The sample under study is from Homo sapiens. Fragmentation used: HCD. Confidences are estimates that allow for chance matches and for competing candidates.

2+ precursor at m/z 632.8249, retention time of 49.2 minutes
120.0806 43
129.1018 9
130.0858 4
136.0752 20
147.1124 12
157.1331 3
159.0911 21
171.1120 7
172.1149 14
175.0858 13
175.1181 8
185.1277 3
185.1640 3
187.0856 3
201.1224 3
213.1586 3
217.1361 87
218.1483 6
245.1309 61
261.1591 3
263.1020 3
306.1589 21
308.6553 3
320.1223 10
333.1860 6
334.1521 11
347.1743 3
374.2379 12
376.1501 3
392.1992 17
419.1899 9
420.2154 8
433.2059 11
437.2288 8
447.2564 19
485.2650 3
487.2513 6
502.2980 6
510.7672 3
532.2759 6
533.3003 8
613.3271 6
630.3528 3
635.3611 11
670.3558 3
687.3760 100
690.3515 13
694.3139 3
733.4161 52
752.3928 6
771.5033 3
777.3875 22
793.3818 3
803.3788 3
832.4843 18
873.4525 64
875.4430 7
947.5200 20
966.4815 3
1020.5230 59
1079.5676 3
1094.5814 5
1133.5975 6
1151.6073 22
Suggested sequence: MLFWGQQGVAK (0.99)
Elemental formula: C59H89N15O14S
Mass error: -6.5 ppm
Intensity explained: 62%
From protein: Protein sel-1 homolog 3 (SEL1L3, Q68CR1)
Residues whose order the peaks leave open: G8-V9
Assignments: {"687.3760": "y7", "217.1361": "a2", "873.4525": "y8", "245.1309": "b2", "1020.5230": "y9", "120.0806": "immonium F", "159.0911": "immonium W", "306.1589": "internal-FW-CO", "392.1992": "b3", "147.1124": "y1", "374.2379": "y4", "334.1521": "internal-FW", "129.1018": "y1-H2O", "437.2288": "y8^2", "171.1120": "internal-VA", "218.1483": "y2", "613.3271": "y6-NH3", "502.2980": "y5", "1133.5975": "y10", "130.0858": "y1-NH3", "510.7672": "y9^2", "630.3528": "y6", "201.1224": "y2-NH3", "485.2650": "y5-NH3", "670.3558": "y7-NH3", "261.1591": "internal-LF"}